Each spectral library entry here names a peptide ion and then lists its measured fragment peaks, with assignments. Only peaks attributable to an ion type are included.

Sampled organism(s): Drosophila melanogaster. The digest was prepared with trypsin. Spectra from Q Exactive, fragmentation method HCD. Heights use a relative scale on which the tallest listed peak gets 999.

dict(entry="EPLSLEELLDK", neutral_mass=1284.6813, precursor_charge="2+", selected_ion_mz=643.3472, msms=[
    (1059.59,304,"y_9"),
    (946.51,999,"y_8"),
    (928.49,109,"y_8-H2O"),
    (859.48,585,"y_7"),
    (746.39,895,"y_6"),
    (728.38,162,"y_6-H2O"),
    (651.34,56,"b_6-H2O"),
    (617.35,381,"y_5"),
    (599.34,120,"y_5-H2O"),
    (578.83,55,"y_10^2"),
    (522.29,53,"b_5-H2O"),
    (488.31,403,"y_4"),
    (485.26,152,"int(LEEL)"),
    (459.21,241,"int(SLEE)"),
    (409.21,374,"b_4-H2O"),
    (375.22,594,"y_3"),
    (372.18,391,"int(LEE)"),
    (354.17,117,"int(LEE-H2O)"),
    (342.20,75,"int(LLD)"),
    (330.17,120,"int(SLE)"),
    (322.18,93,"b_3-H2O"),
    (262.14,753,"y_2"),
    (259.09,236,"int(EE)"),
    (244.13,76,"y_2-H2O"),
    (243.13,199,"int(LE)"),
    (227.10,104,"b_2"),
    (215.14,86,"int(LE-CO)"),
    (211.14,92,"int(PL)"),
    (209.09,747,"b_2-H2O"),
    (201.12,408,"int(LS)"),
    (199.11,225,"a_2"),
    (183.15,219,"int(PL-CO)"),
    (183.11,333,"int(LS-H2O)"),
    (173.13,760,"int(LS-CO)"),
    (147.11,363,"y_1"),
    (130.09,163,"y_1-NH3"),
    (129.10,223,"y_1-H2O"),
    (102.06,72,"a_1")
])
Estimated confidence: confident, 99%